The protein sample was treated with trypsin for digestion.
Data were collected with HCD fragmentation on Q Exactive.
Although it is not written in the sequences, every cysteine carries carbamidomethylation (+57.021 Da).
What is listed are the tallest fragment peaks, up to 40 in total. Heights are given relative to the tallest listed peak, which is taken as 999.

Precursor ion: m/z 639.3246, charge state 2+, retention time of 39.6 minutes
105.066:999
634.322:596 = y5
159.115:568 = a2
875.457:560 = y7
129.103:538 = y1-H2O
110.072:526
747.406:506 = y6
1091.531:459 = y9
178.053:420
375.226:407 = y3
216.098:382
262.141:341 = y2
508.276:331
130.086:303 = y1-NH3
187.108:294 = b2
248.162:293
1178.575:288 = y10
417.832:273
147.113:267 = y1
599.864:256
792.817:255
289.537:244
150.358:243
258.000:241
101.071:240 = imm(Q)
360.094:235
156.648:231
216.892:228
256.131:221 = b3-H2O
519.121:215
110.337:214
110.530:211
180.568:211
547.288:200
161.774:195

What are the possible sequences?
VSSEQLCVLDK (prob. 99%)

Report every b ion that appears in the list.
b2.

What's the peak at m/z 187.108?
Peak at m/z 187.108, assigned b2: the first 2 residues (VS), charge 1+.